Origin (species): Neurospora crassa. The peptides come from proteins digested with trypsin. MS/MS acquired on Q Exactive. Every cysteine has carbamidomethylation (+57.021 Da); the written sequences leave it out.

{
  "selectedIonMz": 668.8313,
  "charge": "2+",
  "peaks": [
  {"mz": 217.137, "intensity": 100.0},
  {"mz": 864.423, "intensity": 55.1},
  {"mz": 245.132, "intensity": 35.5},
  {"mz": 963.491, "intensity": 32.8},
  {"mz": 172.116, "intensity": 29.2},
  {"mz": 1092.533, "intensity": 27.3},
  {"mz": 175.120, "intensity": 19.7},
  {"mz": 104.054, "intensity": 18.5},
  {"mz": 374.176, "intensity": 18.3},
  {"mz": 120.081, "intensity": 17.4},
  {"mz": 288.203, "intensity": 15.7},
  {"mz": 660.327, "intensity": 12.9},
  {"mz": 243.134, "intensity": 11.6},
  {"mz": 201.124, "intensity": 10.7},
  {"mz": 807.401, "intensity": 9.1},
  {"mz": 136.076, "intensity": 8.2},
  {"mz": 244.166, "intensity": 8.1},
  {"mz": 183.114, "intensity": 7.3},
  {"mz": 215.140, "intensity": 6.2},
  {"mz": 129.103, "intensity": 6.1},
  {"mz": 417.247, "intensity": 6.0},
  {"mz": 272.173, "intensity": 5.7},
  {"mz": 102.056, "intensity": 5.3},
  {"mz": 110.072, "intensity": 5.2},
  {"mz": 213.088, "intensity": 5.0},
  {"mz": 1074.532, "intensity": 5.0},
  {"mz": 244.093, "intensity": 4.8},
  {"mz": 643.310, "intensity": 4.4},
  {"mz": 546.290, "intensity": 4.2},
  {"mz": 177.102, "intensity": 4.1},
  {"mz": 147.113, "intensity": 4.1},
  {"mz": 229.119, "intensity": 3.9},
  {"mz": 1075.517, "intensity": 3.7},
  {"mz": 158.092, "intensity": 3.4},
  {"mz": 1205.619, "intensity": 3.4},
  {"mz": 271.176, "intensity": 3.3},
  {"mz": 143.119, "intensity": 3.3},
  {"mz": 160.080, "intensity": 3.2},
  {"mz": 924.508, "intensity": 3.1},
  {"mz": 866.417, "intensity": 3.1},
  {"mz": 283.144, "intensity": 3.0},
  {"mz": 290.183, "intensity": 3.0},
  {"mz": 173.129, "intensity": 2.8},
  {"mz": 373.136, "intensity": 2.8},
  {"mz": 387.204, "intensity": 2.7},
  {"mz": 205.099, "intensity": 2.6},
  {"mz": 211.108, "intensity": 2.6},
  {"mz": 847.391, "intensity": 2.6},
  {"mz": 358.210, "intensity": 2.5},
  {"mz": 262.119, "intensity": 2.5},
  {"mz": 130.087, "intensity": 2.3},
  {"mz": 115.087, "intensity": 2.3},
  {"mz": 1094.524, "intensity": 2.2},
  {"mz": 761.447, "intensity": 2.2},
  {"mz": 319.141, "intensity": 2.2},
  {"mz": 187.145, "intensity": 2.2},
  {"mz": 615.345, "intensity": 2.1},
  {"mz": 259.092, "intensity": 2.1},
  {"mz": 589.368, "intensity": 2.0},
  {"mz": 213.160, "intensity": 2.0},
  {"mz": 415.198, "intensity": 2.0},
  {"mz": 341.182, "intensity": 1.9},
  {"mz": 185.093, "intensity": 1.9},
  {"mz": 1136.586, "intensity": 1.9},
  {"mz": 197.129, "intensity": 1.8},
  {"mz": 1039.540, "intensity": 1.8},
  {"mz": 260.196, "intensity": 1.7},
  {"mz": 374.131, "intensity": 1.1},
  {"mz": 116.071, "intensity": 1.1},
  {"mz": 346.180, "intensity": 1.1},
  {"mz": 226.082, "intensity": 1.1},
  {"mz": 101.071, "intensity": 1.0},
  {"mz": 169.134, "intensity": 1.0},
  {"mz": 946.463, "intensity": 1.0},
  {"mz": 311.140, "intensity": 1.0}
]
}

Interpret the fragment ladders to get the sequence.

The neutral mass of the precursor (m/z 668.8313, 2+) is 1335.648 Da.

y ladder from the C-terminus, baseline water + proton = 19.018:
y1 175.120: +156.102 = R
y2 288.203: +113.083 = L/I
y3 417.247: +129.044 = E
y4 546.290: +129.043 = E
y5 660.327: +114.037 = N
y6 807.401: +147.074 = F
y7 864.423: +57.022 = G
y8 963.491: +99.068 = V
y9 1092.533: +129.042 = E
y10 1205.619: +113.086 = L/I
What is left from the last y ion to MH+: 131.04 = M

Stepping through the b ions from the N-terminus, beginning from a proton (1.007):
b2 245.132: +244.125 = a gap consistent with F + P, or L/I + M
b3 374.176: +129.044 = E

So the match is MLEVGFNEELR, and its mass works out to 1335.649 Da. The steps do not tell L from I, so the letters chosen there are not shown by the ladders.

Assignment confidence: 99%
Labelled peaks:
102.056 imm(E)
104.054 imm(M)
120.081 imm(F)
158.092 y1-NH3
175.120 y1
177.102 int GF-CO
201.124 int EV-CO
205.099 int GF
211.108 int EV-H2O
215.140 int LE-CO
217.137 a2
226.082 int NE-H2O
229.119 int EV
243.134 int LE
244.093 int NE
245.132 b2
259.092 int EE
262.119 int FN
271.176 y2-NH3
288.203 y2
319.141 int GFN
346.180 a3
373.136 int NEE
374.176 b3
417.247 y3
546.290 y4
643.310 y5-NH3
660.327 y5
807.401 y6
847.391 y7-NH3
864.423 y7
946.463 y8-NH3
963.491 y8
1074.532 y9-H2O
1075.517 y9-NH3
1092.533 y9
1205.619 y10